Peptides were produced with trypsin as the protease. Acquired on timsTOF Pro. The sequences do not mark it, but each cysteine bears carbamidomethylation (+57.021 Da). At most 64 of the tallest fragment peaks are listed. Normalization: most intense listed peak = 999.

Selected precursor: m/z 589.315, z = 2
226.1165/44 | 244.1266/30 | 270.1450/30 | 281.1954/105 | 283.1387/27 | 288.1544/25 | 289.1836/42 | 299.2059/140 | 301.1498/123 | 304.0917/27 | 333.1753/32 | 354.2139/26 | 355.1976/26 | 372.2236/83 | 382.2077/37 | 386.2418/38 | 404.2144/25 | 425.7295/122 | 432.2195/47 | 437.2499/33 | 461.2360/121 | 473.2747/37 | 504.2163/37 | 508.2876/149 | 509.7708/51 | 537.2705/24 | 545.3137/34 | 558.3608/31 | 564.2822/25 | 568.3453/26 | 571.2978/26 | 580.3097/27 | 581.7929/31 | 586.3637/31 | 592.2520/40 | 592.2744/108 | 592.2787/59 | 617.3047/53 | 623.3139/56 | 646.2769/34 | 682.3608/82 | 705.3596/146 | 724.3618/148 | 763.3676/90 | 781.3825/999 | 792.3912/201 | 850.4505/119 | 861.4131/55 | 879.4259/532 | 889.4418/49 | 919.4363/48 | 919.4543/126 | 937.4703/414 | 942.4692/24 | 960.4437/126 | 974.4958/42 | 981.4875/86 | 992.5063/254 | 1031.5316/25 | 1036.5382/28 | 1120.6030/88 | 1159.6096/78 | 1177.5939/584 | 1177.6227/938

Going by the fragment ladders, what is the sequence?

With m/z 589.315 and charge 2+, the precursor has a neutral mass of 1176.615 Da.

y series read C-terminus first; origin at water plus a proton (19.018):
y 289.1836: +270.1658 = a gap that this step does not resolve
y 404.2144: +115.0308 = D
y 461.2360: +57.0216 = G
y 592.2744: +131.0384 = M
y 705.3596: +113.0852 = L/I
y 792.3912: +87.0316 = S
y 879.4259: +87.0347 = S
y 992.5063: +113.0804 = L/I
y 1120.6030: +128.0967 = K
From the final y ion to the whole peptide (MH+): 57.02 = G

b series, N-terminal residue first, counted from a proton (1.007):
b 299.2059: +298.1986 = a gap that this step does not resolve
b 386.2418: +87.0359 = S
b 473.2747: +87.0329 = S
b 586.3637: +113.0890 = L/I
b 889.4418: +303.0781 = a gap that this step does not resolve
b 1031.5316: +142.0898 = tentatively A + A
From the last b ion up to MH+ less water: 128.08 = K

That gives GKLSSLMGD[142.0898]K; these steps do not settle the rest. L stands for leucine or isoleucine, which have the same mass.

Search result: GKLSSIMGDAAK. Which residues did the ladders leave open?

AA weighs 142.074, for the gap of 142.0898.
Total: 1176.617 Da calculated, 1176.615 Da from the precursor.

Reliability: 99%
Peak assignments:
ion	m/z
int. LSS-H2O	270.1450
b3-H2O	281.1954
int. LSS	288.1544
y3	289.1836
b3	299.2059
b4	386.2418
y4	404.2144
y5	461.2360
b5	473.2747
a6	558.3608
b6-H2O	568.3453
p-H2O++	580.3097
b6	586.3637
y6	592.2744
y7	705.3596
y8	792.3912
y9-H2O	861.4131
y9	879.4259
b9	889.4418
b10-H2O	942.4692
y10-H2O	974.4958
y10	992.5063
b11	1031.5316
y11	1120.6030
p	1177.6227